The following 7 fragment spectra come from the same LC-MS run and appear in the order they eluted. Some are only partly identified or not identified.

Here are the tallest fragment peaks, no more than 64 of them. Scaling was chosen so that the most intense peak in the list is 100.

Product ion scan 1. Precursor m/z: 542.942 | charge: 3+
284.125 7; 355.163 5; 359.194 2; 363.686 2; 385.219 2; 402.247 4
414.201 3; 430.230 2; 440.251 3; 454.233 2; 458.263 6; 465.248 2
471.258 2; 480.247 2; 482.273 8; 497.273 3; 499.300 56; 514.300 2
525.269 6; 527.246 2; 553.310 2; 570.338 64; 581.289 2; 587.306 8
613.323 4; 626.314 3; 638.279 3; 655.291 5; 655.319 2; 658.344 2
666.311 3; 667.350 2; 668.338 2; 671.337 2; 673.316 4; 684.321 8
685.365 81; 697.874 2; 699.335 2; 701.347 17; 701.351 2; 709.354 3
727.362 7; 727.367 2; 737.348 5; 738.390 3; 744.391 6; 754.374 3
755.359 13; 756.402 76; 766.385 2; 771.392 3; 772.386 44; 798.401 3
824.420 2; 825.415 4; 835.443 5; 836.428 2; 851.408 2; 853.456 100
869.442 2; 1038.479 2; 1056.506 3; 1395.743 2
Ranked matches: no peptide assigned
Neutral mass: 1625.804 Da
Seems to contain ions of: TEKVENAPADAPNIR/3 at m/z 542.28, with 359.194 [b3] | 402.247 [y3] | 458.263 [b4] | 499.300 [y4] | 570.338 [y5] | 587.306 [b5] | 685.365 [y6] | 701.347 [b6] | 756.402 [y7] | 772.386 [b7] | 853.456 [y8] | 869.442 [b8]

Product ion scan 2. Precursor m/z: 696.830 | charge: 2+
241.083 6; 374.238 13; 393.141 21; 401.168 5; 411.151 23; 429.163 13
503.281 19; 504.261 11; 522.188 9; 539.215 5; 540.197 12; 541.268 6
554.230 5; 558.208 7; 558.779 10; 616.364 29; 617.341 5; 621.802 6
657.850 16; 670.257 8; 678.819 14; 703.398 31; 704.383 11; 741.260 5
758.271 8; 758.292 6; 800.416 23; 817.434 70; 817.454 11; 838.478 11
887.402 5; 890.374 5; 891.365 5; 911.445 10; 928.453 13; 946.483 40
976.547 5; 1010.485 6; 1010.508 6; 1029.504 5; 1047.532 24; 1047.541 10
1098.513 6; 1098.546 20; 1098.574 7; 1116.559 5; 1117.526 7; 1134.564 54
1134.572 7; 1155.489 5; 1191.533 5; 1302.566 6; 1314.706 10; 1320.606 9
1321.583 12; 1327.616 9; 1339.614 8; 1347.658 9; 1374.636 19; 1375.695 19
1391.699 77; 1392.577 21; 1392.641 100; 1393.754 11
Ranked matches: not identified
Neutral mass: 1391.645 Da

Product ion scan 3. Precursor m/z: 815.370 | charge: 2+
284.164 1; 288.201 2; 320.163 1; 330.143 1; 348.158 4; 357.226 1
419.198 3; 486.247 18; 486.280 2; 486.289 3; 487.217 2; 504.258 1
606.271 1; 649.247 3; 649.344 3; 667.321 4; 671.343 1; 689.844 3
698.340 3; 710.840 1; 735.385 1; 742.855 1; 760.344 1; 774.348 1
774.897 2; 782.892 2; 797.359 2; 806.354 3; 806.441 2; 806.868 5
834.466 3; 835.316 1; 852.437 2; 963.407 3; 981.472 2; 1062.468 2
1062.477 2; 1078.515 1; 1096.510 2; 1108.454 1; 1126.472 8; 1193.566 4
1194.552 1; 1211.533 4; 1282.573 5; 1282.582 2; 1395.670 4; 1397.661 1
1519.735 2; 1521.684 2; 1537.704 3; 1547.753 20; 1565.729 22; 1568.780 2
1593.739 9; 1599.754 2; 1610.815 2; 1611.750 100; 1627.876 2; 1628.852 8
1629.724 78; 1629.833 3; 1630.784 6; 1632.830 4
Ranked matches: no reliable match
Neutral mass: 1628.725 Da

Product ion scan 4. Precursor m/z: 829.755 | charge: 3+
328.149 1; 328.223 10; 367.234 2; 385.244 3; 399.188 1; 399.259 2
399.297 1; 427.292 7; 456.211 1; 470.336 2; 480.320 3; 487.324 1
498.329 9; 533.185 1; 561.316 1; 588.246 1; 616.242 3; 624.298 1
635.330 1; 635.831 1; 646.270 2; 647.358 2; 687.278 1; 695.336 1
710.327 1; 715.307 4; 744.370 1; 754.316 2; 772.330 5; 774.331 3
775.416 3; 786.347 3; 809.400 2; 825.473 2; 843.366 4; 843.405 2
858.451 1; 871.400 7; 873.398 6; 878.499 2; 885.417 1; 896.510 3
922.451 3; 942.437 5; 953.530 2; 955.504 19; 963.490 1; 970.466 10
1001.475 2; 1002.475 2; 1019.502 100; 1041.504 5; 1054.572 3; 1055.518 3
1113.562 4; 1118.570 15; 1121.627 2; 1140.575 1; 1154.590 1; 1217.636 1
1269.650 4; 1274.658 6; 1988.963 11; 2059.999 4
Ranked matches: unknown
Neutral mass: 2486.243 Da
Seems to contain ions of: TLIVAPQTAGC[Carbamidomethyl]VGVVPM[Oxidation]QC[Carbamidomethyl]LQVK/3 at m/z 829.11, with 328.223 [b3] | 427.292 [b4] | 487.324 [y4] | 498.329 [b5] | 647.358 [y5] | 775.416 [y6] | 922.451 [y7] | 1019.502 [y8] | 1118.570 [y9] | 1217.636 [y10] | 1274.658 [y11]

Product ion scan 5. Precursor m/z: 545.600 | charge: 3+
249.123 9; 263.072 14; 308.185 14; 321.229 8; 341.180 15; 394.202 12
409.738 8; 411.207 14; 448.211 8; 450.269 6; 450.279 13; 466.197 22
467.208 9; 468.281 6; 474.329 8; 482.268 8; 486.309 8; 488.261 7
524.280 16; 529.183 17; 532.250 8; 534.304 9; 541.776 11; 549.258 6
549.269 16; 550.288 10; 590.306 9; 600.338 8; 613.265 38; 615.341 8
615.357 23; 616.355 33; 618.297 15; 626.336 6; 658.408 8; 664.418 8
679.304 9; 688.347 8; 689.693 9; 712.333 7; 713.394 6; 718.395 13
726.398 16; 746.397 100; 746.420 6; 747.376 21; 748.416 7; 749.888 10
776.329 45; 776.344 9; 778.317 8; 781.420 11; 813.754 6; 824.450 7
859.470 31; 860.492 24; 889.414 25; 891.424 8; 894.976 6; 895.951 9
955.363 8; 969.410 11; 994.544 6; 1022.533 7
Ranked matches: {"KPIEFMIYFM[Oxidation]DGK": 0.99}
Modifications: oxidation on M10
Neutral mass: 1633.778 Da
Order not shown by the fragments: K1-E4, M10-K13
Ion assignments:
249.123 9 [unassigned]; 263.072 14 [unassigned]; 308.185 14 [unassigned]; 321.229 8 [b3-H2O]; 341.180 15 [unassigned]; 394.202 12 [unassigned]
409.738 8 [unassigned]; 411.207 14 [unassigned]; 448.211 8 [unassigned]; 450.269 6 [b4-H2O]; 450.279 13 [unassigned]; 466.197 22 [y4]
467.208 9 [unassigned]; 468.281 6 [b4]; 474.329 8 [unassigned]; 482.268 8 [unassigned]; 486.309 8 [unassigned]; 488.261 7 [unassigned]
524.280 16 [unassigned]; 529.183 17 [unassigned]; 532.250 8 [unassigned]; 534.304 9 [unassigned]; 541.776 11 [unassigned]; 549.258 6 [unassigned]
549.269 16 [y5-CH4SO]; 550.288 10 [unassigned]; 590.306 9 [unassigned]; 600.338 8 [unassigned]; 613.265 38 [y5]; 615.341 8 [unassigned]
615.357 23 [b5]; 616.355 33 [unassigned]; 618.297 15 [internal PIEFM]; 626.336 6 [unassigned]; 658.408 8 [unassigned]; 664.418 8 [unassigned]
679.304 9 [unassigned]; 688.347 8 [unassigned]; 689.693 9 [unassigned]; 712.333 7 [y6-CH4SO]; 713.394 6 [unassigned]; 718.395 13 [a6]
726.398 16 [unassigned]; 746.397 100 [b6]; 746.420 6 [unassigned]; 747.376 21 [unassigned]; 748.416 7 [unassigned]; 749.888 10 [unassigned]
776.329 45 [y6]; 776.344 9 [unassigned]; 778.317 8 [unassigned]; 781.420 11 [unassigned]; 813.754 6 [unassigned]; 824.450 7 [unassigned]
859.470 31 [b7]; 860.492 24 [unassigned]; 889.414 25 [y7]; 891.424 8 [unassigned]; 894.976 6 [unassigned]; 895.951 9 [unassigned]
955.363 8 [unassigned]; 969.410 11 [unassigned]; 994.544 6 [a8]; 1022.533 7 [b8]

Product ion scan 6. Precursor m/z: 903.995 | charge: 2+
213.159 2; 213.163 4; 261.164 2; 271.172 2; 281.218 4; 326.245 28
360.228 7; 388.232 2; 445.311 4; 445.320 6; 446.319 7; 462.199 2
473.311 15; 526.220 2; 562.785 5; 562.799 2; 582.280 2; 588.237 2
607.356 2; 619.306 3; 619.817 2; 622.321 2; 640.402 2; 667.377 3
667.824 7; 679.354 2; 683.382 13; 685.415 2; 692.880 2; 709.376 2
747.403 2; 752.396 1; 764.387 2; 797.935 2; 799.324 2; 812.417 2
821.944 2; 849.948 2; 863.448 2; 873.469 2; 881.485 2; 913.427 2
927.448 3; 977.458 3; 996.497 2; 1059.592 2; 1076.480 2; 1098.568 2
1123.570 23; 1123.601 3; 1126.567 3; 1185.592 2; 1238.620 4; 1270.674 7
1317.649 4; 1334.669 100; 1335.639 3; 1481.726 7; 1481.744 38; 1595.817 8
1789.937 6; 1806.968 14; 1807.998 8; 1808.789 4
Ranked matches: unassigned
Neutral mass: 1805.975 Da

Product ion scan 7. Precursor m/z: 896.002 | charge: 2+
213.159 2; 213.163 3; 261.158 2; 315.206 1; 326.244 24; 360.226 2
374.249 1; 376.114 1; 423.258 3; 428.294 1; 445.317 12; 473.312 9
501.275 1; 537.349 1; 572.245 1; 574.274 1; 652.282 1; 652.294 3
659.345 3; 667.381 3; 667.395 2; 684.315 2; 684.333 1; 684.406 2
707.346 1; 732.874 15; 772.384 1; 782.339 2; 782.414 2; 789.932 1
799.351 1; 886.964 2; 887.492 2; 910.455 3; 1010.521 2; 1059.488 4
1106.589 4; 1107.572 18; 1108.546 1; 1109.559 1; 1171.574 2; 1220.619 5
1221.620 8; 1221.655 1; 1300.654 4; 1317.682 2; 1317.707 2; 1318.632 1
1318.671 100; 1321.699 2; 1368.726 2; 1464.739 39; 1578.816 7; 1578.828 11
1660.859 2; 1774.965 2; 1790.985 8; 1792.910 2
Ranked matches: not identified
Neutral mass: 1789.989 Da

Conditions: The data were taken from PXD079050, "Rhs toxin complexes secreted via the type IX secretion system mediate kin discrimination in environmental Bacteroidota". Biological source: Chryseobacterium nematophagum. Experimental condition: material: culture supernatant (secreted proteins); genotype: wild type; time: overnight culture; extract: TCA precipitation. Enzyme: trypsin. Data were collected on timsTOF HT.